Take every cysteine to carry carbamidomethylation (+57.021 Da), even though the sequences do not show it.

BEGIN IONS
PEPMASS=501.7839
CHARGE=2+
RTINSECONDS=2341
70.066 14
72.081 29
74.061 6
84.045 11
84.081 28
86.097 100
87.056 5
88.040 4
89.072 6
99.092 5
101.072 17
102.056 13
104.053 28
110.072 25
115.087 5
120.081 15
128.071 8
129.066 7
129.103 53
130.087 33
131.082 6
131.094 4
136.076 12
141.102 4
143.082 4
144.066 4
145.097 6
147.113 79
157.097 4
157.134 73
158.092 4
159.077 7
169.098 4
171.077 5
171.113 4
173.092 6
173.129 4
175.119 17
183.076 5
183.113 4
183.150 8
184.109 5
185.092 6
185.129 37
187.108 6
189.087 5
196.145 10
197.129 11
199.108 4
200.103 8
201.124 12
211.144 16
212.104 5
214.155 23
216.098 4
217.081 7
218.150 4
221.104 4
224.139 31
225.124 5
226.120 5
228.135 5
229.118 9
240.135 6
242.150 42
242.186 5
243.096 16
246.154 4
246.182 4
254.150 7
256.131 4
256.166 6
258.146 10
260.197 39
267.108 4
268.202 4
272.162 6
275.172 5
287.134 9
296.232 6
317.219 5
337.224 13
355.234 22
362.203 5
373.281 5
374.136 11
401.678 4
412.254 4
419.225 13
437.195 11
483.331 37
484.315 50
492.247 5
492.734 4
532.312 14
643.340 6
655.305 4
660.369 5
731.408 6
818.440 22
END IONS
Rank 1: ALSAQLGSQK - 99%
Modified residues: none
Explained intensity: 41%
Precursor neutral mass: 1001.553 Da
Annotation: imm(Q-17) = 84.045, imm(K-17) = 84.081, imm(L/I) = 86.097, imm(Q) = 101.072, y1-18 = 129.103, y1-17 = 130.087, y1 = 147.113, a2 = 157.134, b2 = 185.129, b3-18 = 254.150, y2-17 = 258.146, b3 = 272.162, y2 = 275.172, int SAQ = 287.134, y3 = 362.203, y4 = 419.225, y5 = 532.312, y6-17 = 643.340, y6 = 660.369, y7 = 731.408, y8 = 818.440

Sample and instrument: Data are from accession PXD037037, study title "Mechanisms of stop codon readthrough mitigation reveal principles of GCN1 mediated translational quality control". Species listed for the study: Caenorhabditis elegans and Homo sapiens. Enzyme used for proteolysis: trypsin. MS instrument: Q Exactive HF | fragmentation: HCD.